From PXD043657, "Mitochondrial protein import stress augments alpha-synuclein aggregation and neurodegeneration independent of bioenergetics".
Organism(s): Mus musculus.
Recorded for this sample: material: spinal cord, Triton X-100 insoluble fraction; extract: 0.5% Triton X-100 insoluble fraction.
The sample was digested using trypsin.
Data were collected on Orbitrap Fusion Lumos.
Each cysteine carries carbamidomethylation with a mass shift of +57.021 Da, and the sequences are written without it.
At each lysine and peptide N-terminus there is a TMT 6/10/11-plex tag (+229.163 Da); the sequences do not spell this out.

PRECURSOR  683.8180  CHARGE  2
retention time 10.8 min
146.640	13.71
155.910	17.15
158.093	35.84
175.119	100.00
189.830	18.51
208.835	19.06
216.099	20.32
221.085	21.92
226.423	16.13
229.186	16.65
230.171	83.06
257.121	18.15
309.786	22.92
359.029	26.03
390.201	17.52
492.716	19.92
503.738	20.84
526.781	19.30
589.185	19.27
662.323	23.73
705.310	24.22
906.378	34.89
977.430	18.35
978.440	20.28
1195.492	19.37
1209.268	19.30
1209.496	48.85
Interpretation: CGEESGGASQR (confidence 0.99)
Modified residues: only the fixed ones | Elemental formula: C49[13C]4H88N17[15N]O22S | Calculated mass: 1365.6146 Da | Error: +5.0 ppm | Share of listed intensity explained: 51% | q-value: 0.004 | Protein: Pleckstrin homology-like domain family B member 1 (Phldb1, Q6PDH0) | Position in protein: 669-679 | Taxon: Mus musculus | Measured neutral mass: 1365.621 Da | Residues whose order the peaks leave open: G2-E4, S5-G7, S9-Q10
Marked peaks: y1-NH3 158.093, y1 175.119, internal GAS 216.099, tag ion 230.171, b1 390.201, y7 662.323, b4 705.310, b7 906.378, b8 977.430, b8 iso1 978.440